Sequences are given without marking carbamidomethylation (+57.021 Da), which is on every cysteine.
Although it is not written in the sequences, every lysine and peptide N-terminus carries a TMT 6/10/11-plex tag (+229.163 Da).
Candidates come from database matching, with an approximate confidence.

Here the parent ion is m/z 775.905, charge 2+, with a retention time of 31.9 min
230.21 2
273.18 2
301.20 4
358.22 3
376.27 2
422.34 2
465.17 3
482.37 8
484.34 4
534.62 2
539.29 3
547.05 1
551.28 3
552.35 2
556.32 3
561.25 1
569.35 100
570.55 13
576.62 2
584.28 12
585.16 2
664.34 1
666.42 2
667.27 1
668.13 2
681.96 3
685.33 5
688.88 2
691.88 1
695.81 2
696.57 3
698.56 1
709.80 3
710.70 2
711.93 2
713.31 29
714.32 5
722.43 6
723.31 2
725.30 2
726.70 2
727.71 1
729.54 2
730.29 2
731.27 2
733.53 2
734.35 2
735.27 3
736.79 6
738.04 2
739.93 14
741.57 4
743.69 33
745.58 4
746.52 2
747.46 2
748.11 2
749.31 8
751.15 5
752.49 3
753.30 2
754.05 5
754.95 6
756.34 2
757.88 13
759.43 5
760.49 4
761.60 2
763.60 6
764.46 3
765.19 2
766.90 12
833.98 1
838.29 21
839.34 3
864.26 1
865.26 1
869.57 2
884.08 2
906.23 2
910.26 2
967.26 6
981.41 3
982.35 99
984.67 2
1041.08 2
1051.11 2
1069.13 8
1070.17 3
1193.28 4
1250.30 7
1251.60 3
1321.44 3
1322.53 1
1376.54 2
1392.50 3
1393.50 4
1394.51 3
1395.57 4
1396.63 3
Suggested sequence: AGPEEPGDSPPLR
Match confidence: 99%
Chemical formula: C64[13C]4H108N17[15N]O23
Calculated mass: 1549.7939 Da
Bonds covered: 7 of 12
Taxon: Homo sapiens
Measured neutral mass: 1549.795 Da
Residues the ladder does not order: P3-E4, P6-D8, P10-L12
Peaks accounted for:
y4: 482.37
y5: 569.35
y8: 838.29
y9: 967.26
b1: 301.20
b2: 358.22
b4: 584.28
b5: 713.31
b8: 982.35
b12: 1376.54
y4-NH3: 465.17
y5-H2O: 551.28
a4: 556.32
a5: 685.33
p-H2O^2: 766.90
y5+i: 570.55
b4+i: 585.16
b5+i: 714.32

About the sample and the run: This sample is of Homo sapiens origin. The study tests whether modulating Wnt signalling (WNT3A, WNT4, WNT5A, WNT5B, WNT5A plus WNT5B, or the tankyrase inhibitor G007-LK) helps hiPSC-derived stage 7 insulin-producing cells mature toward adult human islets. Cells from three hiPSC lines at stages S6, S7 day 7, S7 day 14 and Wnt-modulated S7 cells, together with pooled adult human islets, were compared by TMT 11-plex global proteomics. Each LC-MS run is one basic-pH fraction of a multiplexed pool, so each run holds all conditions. Sample details: run type: fraction series; material: hiPSC-derived pancreatic endocrine cells and adult pancreatic islets (mixed in TMT pool); extract: basic pH reversed-phase peptide fraction. The enzyme used for digestion was trypsin. The measurements used Orbitrap Fusion as the mass spectrometer and CID for fragmentation. Fragments were measured at unit resolution, so match them within 0.5 m/z.